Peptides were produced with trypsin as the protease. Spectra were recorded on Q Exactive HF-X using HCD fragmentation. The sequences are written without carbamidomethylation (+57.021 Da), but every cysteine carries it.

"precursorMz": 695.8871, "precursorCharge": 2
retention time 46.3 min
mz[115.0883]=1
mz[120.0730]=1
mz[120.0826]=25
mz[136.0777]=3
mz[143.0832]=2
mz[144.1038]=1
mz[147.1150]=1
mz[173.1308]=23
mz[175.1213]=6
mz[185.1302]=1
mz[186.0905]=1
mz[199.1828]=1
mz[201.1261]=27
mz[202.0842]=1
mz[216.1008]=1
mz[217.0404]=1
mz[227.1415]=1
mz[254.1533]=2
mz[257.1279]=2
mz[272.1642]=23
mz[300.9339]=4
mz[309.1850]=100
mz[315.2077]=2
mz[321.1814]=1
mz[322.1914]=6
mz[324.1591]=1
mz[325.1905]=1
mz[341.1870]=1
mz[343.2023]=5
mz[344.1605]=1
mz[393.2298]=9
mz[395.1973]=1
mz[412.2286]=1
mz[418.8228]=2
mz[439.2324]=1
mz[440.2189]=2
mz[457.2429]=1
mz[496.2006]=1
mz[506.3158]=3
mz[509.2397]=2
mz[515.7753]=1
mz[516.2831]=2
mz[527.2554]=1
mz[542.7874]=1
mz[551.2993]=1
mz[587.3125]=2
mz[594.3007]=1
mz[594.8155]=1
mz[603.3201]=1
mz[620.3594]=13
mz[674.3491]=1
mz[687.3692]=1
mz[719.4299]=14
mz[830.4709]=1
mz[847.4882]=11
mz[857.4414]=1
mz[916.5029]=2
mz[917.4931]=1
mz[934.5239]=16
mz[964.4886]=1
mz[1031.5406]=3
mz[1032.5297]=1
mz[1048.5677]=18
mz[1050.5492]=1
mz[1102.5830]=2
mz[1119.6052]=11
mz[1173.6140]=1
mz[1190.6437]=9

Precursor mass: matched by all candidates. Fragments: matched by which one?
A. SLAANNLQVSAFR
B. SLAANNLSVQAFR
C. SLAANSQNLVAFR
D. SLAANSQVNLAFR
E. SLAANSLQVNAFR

The answer is D.

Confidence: almost certain
Fragment assignments: 175.1213 -> y1, 322.1914 -> y2, 393.2298 -> y3, 506.3158 -> y4, 620.3594 -> y5, 719.4299 -> y6, 847.4882 -> y7, 934.5239 -> y8, 1048.5677 -> y9, 1119.6052 -> y10, 1190.6437 -> y11, 201.1261 -> b2, 272.1642 -> b3, 343.2023 -> b4, 457.2429 -> b5, 830.4709 -> y7-NH3, 917.4931 -> y8-NH3, 1031.5406 -> y9-NH3, 1102.5830 -> y10-NH3, 551.2993 -> y10-H2O++, 1173.6140 -> y11-NH3, 587.3125 -> y11-NH3++, 254.1533 -> b3-H2O, 325.1905 -> b4-H2O, 439.2324 -> b5-H2O, 440.2189 -> b5-NH3, 527.2554 -> b6-NH3, 173.1308 -> a2, 315.2077 -> a4, 687.3692 -> precursor-NH3++, 115.0883 -> int. AA-CO, 143.0832 -> int. AA, 185.1302 -> int. LA, 186.0905 -> int. AN, 202.0842 -> int. NS, 216.1008 -> int. SQ, 257.1279 -> int. AAN, 344.1605 -> int. AANS, 120.0826 -> F immonium